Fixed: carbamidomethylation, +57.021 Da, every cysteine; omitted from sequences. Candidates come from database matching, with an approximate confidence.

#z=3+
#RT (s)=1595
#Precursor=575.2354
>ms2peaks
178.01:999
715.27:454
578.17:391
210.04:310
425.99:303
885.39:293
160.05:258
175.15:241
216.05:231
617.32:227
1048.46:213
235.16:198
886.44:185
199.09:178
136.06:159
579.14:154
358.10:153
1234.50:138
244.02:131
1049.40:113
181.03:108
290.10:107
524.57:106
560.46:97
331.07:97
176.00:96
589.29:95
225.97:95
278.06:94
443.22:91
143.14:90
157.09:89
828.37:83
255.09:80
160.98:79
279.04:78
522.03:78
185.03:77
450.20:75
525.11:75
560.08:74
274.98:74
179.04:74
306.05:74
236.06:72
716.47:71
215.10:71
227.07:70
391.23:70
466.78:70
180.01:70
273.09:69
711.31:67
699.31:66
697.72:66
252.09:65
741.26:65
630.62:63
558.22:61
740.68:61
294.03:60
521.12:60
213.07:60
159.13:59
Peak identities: 175.15 is y1 +R | 290.10 is y2 +D | 450.20 is y3 +C | 521.12 is y4 +A | 578.17 is y5 +G | 715.27 is y6 +H | 358.10 is y6++ | 828.37 is y7 +L | 885.39 is y8 +G | 443.22 is y8++ | 1048.46 is y9 +Y | 524.57 is y9++ | 560.46 is y10++ +A | 617.32 is y12++ +GG | 697.72 is y13++ +C | 741.26 is y14++ +S | 244.02 is b2 +NE | 331.07 is b3 +S | 157.09 is y1-H2O | 273.09 is y2-NH3 | 216.05 is a2 | 225.97 is b2-H2O or y3++ | 136.06 is immonium Y | 579.14 is y5 isotope | 886.44 is y8 isotope | 1049.40 is y9 isotope
Putative peptide: NESCGGAYGLHGACDR (99%)
PTMs: only the fixed ones
Chemical formula: C67H102N24O26S2
Monoisotopic mass: 1722.6839 Da
Explained intensity: 46%
Observed mass: 1722.684 Da

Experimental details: Protease for the digest: trypsin. Precursors were fragmented using HCD. MS2 resolution: low (0.5 m/z tolerance).